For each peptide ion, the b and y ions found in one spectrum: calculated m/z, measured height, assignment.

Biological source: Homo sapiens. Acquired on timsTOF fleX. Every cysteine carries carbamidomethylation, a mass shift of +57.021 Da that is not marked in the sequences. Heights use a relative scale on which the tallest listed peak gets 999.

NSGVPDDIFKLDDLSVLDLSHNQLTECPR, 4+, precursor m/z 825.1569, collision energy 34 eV
202.082	696	b2
259.104	193	b3
358.172	199	b4
432.202	287	y3
651.322	999	b12^2
662.293	591	y5
677.830	337	y11^2
735.344	420	y12^2
791.886	453	y13^2
798.363	524	b8
808.894	315	b15^2
841.420	248	y14^2
884.936	662	y15^2
941.478	221	y16^2
1056.505	353	y18^2
1073.526	298	b10
1113.047	210	y19^2
1177.094	751	y20^2

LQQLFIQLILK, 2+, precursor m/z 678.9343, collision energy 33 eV
242.150	74	b2
260.197	267	y2
370.208	999	b3
373.281	323	y3
483.293	433	b4
486.365	237	y4
614.424	421	y5
630.361	101	b5
727.508	430	y6
743.445	243	b6
871.504	86	b7
874.576	867	y7
984.588	194	b8
987.660	378	y8
1097.672	108	b9
1115.719	655	y9
1210.756	310	b10

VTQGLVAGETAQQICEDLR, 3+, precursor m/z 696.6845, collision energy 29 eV
499.287	522	b5
532.273	432	y4
598.356	216	b6
669.393	720	b7
692.303	999	y5
710.330	945	y12^2
745.849	549	y13^2
805.387	675	y6
933.446	612	y7
956.505	432	b10
1027.542	351	b11
1061.504	369	y8
1283.659	495	b13
1396.743	234	b14

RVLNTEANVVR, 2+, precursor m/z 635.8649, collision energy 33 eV
274.187	470	y2
558.336	759	y5
584.352	578	b5
713.394	746	b6
784.431	855	b7
898.474	915	b8
997.543	614	b9
1015.553	650	y9
1096.611	999	b10
1114.621	409	y10

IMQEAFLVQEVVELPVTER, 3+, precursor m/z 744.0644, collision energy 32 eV
373.190	341	b3
405.209	398	y3
471.766	626	y8^2
502.233	322	b4
573.270	278	b5
585.822	506	y10^2
601.330	999	y5
649.851	619	y11^2
714.414	468	y6
720.339	487	b6
755.927	430	y13^2
833.423	70	b7
843.457	582	y7
932.491	582	b8
942.525	696	y8
993.531	765	y17^2
1041.594	329	y9
1060.550	253	b9
1170.636	689	y10
1189.592	443	b10
1288.661	202	b11
1298.695	367	y11
1397.763	215	y12
1516.772	183	b13

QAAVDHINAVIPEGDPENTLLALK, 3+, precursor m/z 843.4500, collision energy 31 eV
260.197	185	y2
331.234	138	y3
444.318	230	y4
460.733	244	b9^2
499.798	473	y9^2
510.267	371	b10^2
557.311	290	y10^2
566.809	376	b11^2
615.336	196	b12^2
650.343	202	y12^2
658.450	421	y6
679.857	257	b13^2
698.870	999	y13^2
708.367	42	b14^2
755.412	280	y14^2
765.881	174	b15^2
772.493	75	y7
849.421	152	b8
901.535	230	y8
920.458	113	b9
986.474	177	b19^2
998.588	335	y9
1019.527	365	b10
1099.558	219	b21^2
1113.615	66	y10
1132.611	376	b11
1170.636	163	y11
1191.619	202	b23^2
1299.679	180	y12
1396.732	116	y13
1530.755	155	b15

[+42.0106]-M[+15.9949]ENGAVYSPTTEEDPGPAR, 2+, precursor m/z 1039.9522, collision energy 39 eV
433.139	671	b3
490.160	751	b4
497.283	607	y5
561.197	775	b5
612.310	703	y6
660.266	999	b6
741.353	88	y7
823.329	935	b7
870.395	607	y8
910.361	256	b8
971.443	512	y9
1169.543	272	y11
1256.575	360	y12
1419.639	384	y13
1467.594	424	b13
1518.707	200	y14

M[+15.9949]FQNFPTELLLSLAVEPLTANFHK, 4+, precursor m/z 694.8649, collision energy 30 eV
423.170	315	b3
431.240	408	y3
464.256	526	y8^2
545.283	579	y4
578.311	506	y10^2
613.830	532	y11^2
616.320	493	y5
670.372	999	y12^2
684.281	585	b5
713.888	473	y13^2
717.368	355	y6
770.430	880	y14^2
781.334	263	b6
826.972	638	y15^2
830.452	66	y7
882.381	177	b7
883.514	322	y16^2
927.505	894	y8
948.035	486	y17^2
998.559	421	y18^2
1011.424	263	b8
1056.547	730	y9
1124.508	151	b9
1155.616	184	y10
1226.653	342	y11
1237.592	381	b10
1426.769	361	y13

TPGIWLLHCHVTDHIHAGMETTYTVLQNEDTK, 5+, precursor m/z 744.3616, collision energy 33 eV
248.160	294	y2
256.129	96	b3
363.187	65	y3
367.669	280	y6^2
369.213	284	b4
424.211	390	y7^2
473.746	380	y8^2
492.230	222	y4
524.269	404	y9^2
555.293	110	b5
606.273	585	y5
608.308	260	b10^2
656.325	496	y11^2
657.842	342	b11^2
708.366	154	b12^2
734.332	999	y6
765.880	329	b13^2
781.461	116	b7
834.409	263	b14^2
847.416	852	y7
890.951	424	b15^2
900.920	253	y16^2
918.520	195	b8
946.484	263	y8
959.481	387	b16^2
994.999	274	b17^2
1047.532	116	y9
1210.595	284	y10
1412.690	154	y12
1415.725	127	b12
1492.731	178	b26^2

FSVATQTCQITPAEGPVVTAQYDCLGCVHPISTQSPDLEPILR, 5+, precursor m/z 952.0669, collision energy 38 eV
288.203	556	y2
334.176	370	b3
401.287	500	y3
405.213	725	b4
476.777	653	y8^2
498.340	572	y4
520.293	572	y9^2
627.382	387	y5
634.320	516	b6
735.367	387	b7
740.466	757	y6
851.960	81	y15^2
855.493	298	y7
895.398	193	b8
901.494	596	y16^2
952.546	999	y8
981.509	620	y17^2
1010.020	830	y18^2
1023.456	733	b9
1039.578	322	y9
1066.562	354	y19^2
1136.541	387	b10
1204.091	556	y21^2
1237.588	741	b11
1285.623	620	y22^2
1405.678	508	b13
1485.228	338	y26^2
1534.721	419	b14
1591.742	298	b15

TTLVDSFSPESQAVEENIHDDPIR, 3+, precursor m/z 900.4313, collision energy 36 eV
316.187	475	b3
415.255	999	b4
530.282	582	b5
617.314	892	b6
668.828	126	y11^2
764.383	863	b7
968.456	495	y17^2
1041.990	892	y18^2
1042.992	921	b19^2
1085.506	601	y19^2
1143.019	747	y20^2
1192.554	640	y21^2
1249.096	475	y22^2